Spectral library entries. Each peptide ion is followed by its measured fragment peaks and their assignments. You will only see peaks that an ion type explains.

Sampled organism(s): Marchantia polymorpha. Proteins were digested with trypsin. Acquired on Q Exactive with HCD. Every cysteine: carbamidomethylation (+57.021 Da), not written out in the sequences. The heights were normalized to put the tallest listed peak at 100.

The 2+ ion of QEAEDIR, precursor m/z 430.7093
101.072, 5% <a1>
102.056, 7% <imm. E>
112.088, 1% <imm. R-NH3>
158.093, 4% <y1-NH3>
173.093, 5% <int. EA-CO>
175.120, 23% <y1>
183.077, 2% <int. EA-H2O>
201.088, 10% <int. EA>
230.115, 6% <a2>
240.099, 13% <b2-H2O>
241.083, 13% <b2-NH3>
258.109, 3% <b2>
271.177, 4% <y2-NH3>
288.204, 100% <y2>
293.155, 1% <y5-H2O^2>
298.105, 1% <int. AED-H2O>
302.160, 3% <y5^2>
311.136, 4% <b3-H2O>
312.119, 5% <b3-NH3>
316.115, 3% <int. AED>
403.232, 20% <y3>
421.706, 20% <prec-H2O^2>
440.179, 5% <b4-H2O>
514.265, 7% <y4-H2O>
532.275, 13% <y4>
555.208, 21% <b5-H2O>
585.304, 2% <y5-H2O>
603.313, 29% <y5>
714.341, 2% <y6-H2O>
732.359, 4% <y6>
Confidence: 99%